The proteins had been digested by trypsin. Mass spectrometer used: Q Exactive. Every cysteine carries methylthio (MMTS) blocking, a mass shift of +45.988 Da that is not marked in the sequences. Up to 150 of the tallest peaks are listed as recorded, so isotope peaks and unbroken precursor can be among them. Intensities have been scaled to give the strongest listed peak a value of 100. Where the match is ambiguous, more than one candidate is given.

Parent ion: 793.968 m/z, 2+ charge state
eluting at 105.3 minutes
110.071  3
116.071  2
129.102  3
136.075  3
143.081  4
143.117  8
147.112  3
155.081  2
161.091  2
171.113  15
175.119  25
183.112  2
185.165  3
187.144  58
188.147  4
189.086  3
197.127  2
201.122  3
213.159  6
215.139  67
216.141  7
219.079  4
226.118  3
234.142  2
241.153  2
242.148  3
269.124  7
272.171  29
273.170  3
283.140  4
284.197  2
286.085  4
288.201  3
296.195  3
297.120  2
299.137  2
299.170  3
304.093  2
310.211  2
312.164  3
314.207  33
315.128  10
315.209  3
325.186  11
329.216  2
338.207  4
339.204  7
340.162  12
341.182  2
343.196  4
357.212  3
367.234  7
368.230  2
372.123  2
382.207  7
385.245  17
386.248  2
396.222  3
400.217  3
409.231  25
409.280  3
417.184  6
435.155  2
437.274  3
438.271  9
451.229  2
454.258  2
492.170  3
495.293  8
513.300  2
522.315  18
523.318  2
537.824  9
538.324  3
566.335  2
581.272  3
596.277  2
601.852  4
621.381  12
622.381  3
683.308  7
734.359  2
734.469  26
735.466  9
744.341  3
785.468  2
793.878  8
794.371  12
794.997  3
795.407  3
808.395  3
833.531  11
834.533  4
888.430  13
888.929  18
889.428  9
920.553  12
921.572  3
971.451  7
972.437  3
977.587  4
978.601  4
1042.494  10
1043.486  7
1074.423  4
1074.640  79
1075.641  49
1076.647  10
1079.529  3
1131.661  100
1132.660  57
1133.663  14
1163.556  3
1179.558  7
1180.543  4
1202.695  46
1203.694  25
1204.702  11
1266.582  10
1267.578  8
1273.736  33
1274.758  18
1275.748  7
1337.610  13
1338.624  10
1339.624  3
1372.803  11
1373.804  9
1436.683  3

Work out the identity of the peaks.
y1 +R at 175.119; y2 +P at 272.171; y3 +H at 409.231; y4 +I at 522.315; y5 +V at 621.381; y6 +L at 734.469; y7 +V at 833.531; y9 +GS at 977.587; y10 +P at 1074.640; y10²⁺ at 537.824; y11 +G at 1131.661; y11²⁺ at 566.335; y12 +A at 1202.695; y12²⁺ at 601.852; y13 +A at 1273.736; y14 +V at 1372.803; b2 +TI at 215.139; b3 +V at 314.207; b4 +A at 385.245; b6 +AG at 513.300; b2-H2O at 197.127; b3-H2O at 296.195; b4-H2O at 367.234; b5-H2O at 438.271; b6-H2O at 495.293; a2 at 187.144; internal AA at 143.081; internal VA-CO at 143.117; internal GP at 155.081; internal VA at 171.113; internal IV-CO at 185.165; internal IV at 213.159; internal AGP at 226.118; internal VAA at 242.148; internal AGPG at 283.140; internal IVA at 284.197; internal GPGS at 299.137; internal VAAG at 299.170; internal PGSV at 341.182; internal GSVL at 357.212; imm(H) at 110.071; a2 M+1 at 188.147; b2 M+1 at 216.141; b3 M+1 at 315.209; b4 M+1 at 386.248; y4 M+1 at 523.318; y10²⁺ M+1 at 538.324; y5 M+1 at 622.381; y6 M+1 at 735.466; y7 M+1 at 834.533; y10 M+1 at 1075.641; y10 M+2 at 1076.647; y11 M+1 at 1132.660; y11 M+2 at 1133.663; y12 M+1 at 1203.694; y12 M+2 at 1204.702; y14 M+1 at 1373.804

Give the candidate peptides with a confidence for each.
TIVAAGPGSVLVIHPR (confidence 0.90)

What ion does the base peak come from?
At m/z 1131.661 the ion is y11, which denotes the last 11 residues (GPGSVLVIHPR), charge 1+.

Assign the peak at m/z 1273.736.
m/z 1273.736 is y13: the last 13 residues (AAGPGSVLVIHPR), charge 1+.

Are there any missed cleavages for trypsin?
None present.

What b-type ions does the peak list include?
b2, b3, b4 and b6.